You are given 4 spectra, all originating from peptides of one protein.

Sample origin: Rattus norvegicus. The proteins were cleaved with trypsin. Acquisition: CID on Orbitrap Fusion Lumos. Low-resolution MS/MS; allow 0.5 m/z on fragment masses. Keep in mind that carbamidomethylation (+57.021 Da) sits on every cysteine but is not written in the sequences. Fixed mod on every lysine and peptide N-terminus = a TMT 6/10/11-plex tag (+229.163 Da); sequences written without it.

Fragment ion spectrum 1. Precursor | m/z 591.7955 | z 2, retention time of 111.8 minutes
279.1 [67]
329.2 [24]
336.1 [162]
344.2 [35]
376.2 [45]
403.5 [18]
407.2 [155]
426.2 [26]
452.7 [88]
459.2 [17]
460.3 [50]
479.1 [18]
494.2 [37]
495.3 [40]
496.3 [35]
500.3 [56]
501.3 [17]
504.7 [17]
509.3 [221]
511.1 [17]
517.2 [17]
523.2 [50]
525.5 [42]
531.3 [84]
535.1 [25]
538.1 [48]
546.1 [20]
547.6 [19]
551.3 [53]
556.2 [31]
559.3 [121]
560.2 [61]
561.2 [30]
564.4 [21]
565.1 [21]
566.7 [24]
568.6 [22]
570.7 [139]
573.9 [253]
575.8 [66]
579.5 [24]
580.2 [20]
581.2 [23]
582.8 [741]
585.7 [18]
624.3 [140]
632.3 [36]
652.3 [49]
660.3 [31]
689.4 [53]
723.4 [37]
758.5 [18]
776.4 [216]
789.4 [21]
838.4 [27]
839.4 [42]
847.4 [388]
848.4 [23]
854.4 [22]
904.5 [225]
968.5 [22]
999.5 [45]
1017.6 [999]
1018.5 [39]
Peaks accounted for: {"y2": 279.1, "b1": 329.2, "y3": 336.1, "y4": 407.2, "y5": 494.2, "b3": 531.3, "y6": 551.3, "p-H2O++": 582.8, "b4": 632.3, "y7": 652.3, "b5": 689.4, "b6": 776.4, "b7": 847.4, "b7 isotope": 848.4, "y9": 854.4, "b8": 904.5, "b9-H2O": 999.5, "b9": 1017.6, "b9 isotope": 1018.5}
Proposed peptide: VSDTGSAGLM[Oxidation], 0.99

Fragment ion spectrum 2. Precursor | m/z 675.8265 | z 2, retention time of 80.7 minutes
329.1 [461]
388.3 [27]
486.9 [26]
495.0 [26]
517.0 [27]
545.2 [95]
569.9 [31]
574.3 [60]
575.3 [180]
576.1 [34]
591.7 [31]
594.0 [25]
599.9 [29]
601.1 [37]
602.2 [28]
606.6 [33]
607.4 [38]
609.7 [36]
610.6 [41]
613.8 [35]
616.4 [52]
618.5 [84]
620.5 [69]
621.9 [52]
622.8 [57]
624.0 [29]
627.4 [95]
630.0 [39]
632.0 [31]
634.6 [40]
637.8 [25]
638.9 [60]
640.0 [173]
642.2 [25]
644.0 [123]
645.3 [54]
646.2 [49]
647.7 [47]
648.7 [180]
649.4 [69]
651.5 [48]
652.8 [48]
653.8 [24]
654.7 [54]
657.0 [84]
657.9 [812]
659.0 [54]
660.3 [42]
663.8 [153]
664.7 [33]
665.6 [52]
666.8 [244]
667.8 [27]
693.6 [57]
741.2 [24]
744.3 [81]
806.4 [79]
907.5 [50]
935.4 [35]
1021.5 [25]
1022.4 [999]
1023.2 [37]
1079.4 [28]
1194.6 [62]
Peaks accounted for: {"y3": 329.1, "a2": 388.3, "b3": 545.2, "b4": 616.4, "y6-H2O": 660.3, "p-H2O++": 666.8, "b6": 744.3, "y8": 806.4, "b7": 907.5, "y9": 935.4, "b8": 1022.4, "b8 isotope": 1023.2, "b9": 1079.4}
Proposed peptide: GEEAGAYDGPR, 0.99

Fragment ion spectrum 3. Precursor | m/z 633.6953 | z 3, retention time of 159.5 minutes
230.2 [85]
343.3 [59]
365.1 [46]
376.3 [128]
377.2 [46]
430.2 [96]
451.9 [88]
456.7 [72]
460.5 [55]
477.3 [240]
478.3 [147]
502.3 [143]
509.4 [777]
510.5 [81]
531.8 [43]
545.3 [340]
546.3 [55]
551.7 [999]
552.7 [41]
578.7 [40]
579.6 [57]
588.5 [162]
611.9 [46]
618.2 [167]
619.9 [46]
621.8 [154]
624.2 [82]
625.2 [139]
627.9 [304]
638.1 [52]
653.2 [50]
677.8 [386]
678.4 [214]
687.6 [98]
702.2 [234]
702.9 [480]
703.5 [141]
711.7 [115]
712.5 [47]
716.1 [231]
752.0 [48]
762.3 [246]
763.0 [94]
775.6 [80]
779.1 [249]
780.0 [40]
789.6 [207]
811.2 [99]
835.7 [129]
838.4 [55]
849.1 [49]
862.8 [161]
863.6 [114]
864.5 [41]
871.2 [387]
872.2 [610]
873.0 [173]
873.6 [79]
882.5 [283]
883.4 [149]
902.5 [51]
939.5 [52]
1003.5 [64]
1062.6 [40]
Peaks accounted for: {"b1": 343.3, "b2": 430.2, "b4++": 451.9, "b5++": 509.4, "b3": 545.3, "b3 isotope": 546.3, "b7++": 588.5, "y5": 625.2, "p-H2O+++": 627.9, "b8++": 638.1, "y10++": 677.8, "b9++": 687.6, "b10++": 716.1, "y12++": 779.1, "b11++": 789.6, "y8": 882.5, "y8 isotope": 883.4, "b4": 902.5}
Proposed peptide: ISDKDASVVGFFR, 0.99

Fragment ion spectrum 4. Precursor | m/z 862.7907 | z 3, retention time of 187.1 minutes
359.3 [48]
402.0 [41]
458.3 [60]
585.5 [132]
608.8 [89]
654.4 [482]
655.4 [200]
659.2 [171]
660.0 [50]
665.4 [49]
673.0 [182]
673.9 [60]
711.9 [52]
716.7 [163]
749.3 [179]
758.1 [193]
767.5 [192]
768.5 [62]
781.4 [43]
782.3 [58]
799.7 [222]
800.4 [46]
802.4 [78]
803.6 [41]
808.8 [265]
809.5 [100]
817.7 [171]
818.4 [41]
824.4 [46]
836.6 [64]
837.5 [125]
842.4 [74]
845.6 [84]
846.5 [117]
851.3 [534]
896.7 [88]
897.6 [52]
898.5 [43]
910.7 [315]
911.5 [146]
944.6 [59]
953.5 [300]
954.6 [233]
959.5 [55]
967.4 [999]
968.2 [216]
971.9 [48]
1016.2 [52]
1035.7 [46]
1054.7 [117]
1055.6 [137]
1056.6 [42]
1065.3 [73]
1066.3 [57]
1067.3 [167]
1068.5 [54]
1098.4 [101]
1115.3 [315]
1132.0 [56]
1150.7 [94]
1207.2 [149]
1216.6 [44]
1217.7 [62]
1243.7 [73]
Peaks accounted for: {"y3": 359.3, "y4": 458.3, "y6": 654.4, "y6 isotope": 655.4, "b10++": 673.0, "b11++": 716.7, "y7": 767.5, "y7 isotope": 768.5, "b13++": 817.7, "y8": 896.7, "y8 isotope": 897.6, "b15++": 910.7, "y9": 953.5, "y9 isotope": 954.6, "b16++": 967.4, "y10": 1054.7, "y20++": 1067.3}
Proposed peptide: SHELSDFGLESTTGEIPVVAIR, 0.99

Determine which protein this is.
Protein disulfide-isomerase A3 (Pdia3, P11598).

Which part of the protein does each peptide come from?
VSDTGSAGLM (39-48), GEEAGAYDGPR (109-119), ISDKDASVVGFFR (149-161), SHELSDFGLESTTGEIPVVAIR (308-329).

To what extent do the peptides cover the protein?
56 of 505 residues; coverage 11%.